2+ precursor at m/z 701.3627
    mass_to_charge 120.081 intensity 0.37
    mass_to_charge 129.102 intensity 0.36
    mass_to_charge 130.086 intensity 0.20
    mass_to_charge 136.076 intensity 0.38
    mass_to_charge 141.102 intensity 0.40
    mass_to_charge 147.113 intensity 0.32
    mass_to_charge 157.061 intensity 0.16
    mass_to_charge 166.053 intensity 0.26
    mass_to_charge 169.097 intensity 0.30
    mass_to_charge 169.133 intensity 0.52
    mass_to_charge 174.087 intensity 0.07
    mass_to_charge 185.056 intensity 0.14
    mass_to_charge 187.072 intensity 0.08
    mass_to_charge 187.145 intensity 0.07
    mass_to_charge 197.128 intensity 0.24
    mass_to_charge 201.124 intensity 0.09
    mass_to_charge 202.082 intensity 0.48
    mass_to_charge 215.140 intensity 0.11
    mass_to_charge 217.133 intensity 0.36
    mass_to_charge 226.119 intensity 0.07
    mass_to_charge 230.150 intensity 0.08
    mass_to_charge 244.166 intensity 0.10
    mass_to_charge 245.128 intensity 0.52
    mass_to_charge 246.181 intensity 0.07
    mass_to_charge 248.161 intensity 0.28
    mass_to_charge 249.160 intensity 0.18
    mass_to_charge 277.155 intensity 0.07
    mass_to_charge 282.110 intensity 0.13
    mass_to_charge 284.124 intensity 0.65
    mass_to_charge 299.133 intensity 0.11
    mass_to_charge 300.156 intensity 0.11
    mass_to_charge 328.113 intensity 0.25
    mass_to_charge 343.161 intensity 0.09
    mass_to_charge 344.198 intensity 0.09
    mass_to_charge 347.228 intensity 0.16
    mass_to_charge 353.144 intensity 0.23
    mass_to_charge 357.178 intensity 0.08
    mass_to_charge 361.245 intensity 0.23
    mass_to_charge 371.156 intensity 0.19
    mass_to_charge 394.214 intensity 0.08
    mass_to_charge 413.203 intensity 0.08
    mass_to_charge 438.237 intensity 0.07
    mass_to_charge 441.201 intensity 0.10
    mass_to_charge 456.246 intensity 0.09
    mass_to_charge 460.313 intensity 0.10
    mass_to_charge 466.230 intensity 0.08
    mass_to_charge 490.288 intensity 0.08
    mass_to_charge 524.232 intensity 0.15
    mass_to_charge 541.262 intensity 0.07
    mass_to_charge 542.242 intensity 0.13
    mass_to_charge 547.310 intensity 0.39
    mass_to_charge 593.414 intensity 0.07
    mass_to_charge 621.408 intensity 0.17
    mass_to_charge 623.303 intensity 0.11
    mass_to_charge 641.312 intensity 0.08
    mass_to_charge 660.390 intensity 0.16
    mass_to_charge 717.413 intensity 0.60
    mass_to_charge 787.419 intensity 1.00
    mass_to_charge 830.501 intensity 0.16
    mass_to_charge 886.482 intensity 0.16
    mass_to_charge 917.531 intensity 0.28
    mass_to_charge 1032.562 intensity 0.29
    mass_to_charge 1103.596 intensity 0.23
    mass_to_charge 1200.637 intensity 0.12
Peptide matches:
  SNPADSLGLGELTK (99%)
Elemental formula: C59H100N16O23
Error: -2.8 ppm
Cleavages seen: 12 of 13
Observed mass: 1400.711 Da
Labelled peaks:
129.102 y1-H2O+
130.086 y1-NH3+
147.113 y1+
174.087 a2+
185.056 b2-NH3+
202.082 b2+
230.150 y2-H2O+
248.161 y2+
282.110 b3-NH3+
284.124 int PAD
299.133 b3+
300.156 int LGE
353.144 b4-NH3+
357.178 int GLGE
361.245 y3+
371.156 int PADS
490.288 y4+
541.262 int PADSLG
547.310 y5+
660.390 y6+
717.413 y7+
830.501 y8+
917.531 y9+
1032.562 y10+
1103.596 y11+
1200.637 y12+

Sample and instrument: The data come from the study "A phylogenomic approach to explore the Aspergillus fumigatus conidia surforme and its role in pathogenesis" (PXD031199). Conditions of this sample: material: conidial surface peptides (trypsin shaving); medium: potato dextrose agar. Proteins were subjected to digestion with trypsin. Spectra from Q Exactive HF.